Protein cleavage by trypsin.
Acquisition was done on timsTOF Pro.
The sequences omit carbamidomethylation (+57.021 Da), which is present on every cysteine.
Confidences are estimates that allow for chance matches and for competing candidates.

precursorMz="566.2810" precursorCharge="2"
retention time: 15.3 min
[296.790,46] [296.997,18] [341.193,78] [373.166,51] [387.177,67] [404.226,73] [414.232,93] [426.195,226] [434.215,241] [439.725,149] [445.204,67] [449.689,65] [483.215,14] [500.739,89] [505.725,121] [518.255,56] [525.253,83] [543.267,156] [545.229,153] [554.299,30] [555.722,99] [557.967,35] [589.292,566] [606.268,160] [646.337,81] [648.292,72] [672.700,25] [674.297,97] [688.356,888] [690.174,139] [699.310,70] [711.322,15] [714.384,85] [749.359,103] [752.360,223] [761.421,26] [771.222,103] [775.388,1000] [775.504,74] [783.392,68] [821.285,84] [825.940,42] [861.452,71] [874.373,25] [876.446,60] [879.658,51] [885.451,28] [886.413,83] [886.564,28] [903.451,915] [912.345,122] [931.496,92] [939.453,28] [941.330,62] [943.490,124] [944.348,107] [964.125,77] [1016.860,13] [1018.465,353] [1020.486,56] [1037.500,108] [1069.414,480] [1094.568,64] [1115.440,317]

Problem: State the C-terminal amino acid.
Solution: R (arginine).

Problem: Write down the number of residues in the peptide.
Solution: A total of 10 residues.

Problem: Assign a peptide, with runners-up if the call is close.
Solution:
- LDQSVADVER, confident, 99%

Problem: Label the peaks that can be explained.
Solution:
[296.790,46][n/a] [296.997,18][n/a] [341.193,78][n/a] [373.166,51][internal-SVAD] [387.177,67][n/a] [404.226,73][n/a] [414.232,93][n/a] [426.195,226][b4-H2O+] [434.215,241][n/a] [439.725,149][n/a] [445.204,67][n/a] [449.689,65][n/a] [483.215,14][n/a] [500.739,89][y9-H2O++] [505.725,121][n/a] [518.255,56][y4+] [525.253,83][b5-H2O+] [543.267,156][b5+] [545.229,153][n/a] [554.299,30][n/a] [555.722,99][n/a] [557.967,35][n/a] [589.292,566][y5+] [606.268,160][n/a] [646.337,81][n/a] [648.292,72][n/a] [672.700,25][n/a] [674.297,97][n/a] [688.356,888][y6+] [690.174,139][n/a] [699.310,70][n/a] [711.322,15][b7-H2O+] [714.384,85][n/a] [749.359,103][n/a] [752.360,223][n/a] [761.421,26][n/a] [771.222,103][n/a] [775.388,1000][y7+] [775.504,74][n/a] [783.392,68][n/a] [821.285,84][n/a] [825.940,42][n/a] [861.452,71][n/a] [874.373,25][n/a] [876.446,60][n/a] [879.658,51][n/a] [885.451,28][y8-H2O+] [886.413,83][y8-NH3+] [886.564,28][n/a] [903.451,915][y8+] [912.345,122][n/a] [931.496,92][n/a] [939.453,28][b9-H2O+] [941.330,62][n/a] [943.490,124][n/a] [944.348,107][n/a] [964.125,77][n/a] [1016.860,13][n/a] [1018.465,353][y9+] [1020.486,56][n/a] [1037.500,108][n/a] [1069.414,480][n/a] [1094.568,64][n/a] [1115.440,317][n/a]